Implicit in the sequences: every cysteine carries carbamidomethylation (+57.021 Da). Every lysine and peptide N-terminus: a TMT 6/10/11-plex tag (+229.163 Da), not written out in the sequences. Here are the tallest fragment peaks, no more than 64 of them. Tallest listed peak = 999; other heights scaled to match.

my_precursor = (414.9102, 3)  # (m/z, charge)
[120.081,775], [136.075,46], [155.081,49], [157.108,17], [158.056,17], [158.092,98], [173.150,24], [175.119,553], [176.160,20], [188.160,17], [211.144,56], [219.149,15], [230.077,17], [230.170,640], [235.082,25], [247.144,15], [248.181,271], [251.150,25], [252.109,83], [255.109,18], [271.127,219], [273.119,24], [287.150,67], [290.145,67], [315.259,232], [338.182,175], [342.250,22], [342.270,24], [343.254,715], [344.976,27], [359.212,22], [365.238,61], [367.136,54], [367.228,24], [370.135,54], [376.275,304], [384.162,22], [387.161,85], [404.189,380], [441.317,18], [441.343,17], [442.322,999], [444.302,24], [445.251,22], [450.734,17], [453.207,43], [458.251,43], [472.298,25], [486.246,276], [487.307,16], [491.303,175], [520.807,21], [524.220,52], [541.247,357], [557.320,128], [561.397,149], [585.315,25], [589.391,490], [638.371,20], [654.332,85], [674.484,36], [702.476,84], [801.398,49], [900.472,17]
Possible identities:
* IVFLHNDR 0.99
Elemental formula: C54[13C]4H92N15[15N]O14 | Calculated monoisotopic mass: 1241.7083 Da | Matched intensity: 74% | Cleavages seen: 7 of 7 | Taxon: Homo sapiens | Observed mass: 1241.709 Da
Interpreted peaks: Imm-F 120.081, y1-H2O 157.108, y1-NH3 158.092, y1 175.119, internal VF-CO 219.149, internal ND 230.077, intact tag 230.170, internal VF 247.144, internal LH 251.150, internal HN 252.109, y4 2+ 271.127, y2-NH3 273.119, y2 290.145, a1 315.259, b1 343.254, internal HND 367.136, y3-NH3 387.161, y3 404.189, b2 442.322, y7 2+ 450.734, y4-NH3 524.220, y4 541.247, a3 561.397, b3 589.391, y5 654.332, a4 674.484, b4 702.476, y6 801.398, y7 900.472

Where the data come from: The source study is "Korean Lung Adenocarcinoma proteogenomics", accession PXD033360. organism=Homo sapiens. Recorded for this sample: material: lung tissue; clinical group: never-smoker lung adenocarcinoma without EGFR or ALK alteration; extract: tryptic peptides, high-pH reversed-phase fraction, global proteome; fraction: 21. Digested with trypsin. The peptide ions were fragmented by HCD; the mass spectrometer was Q Exactive.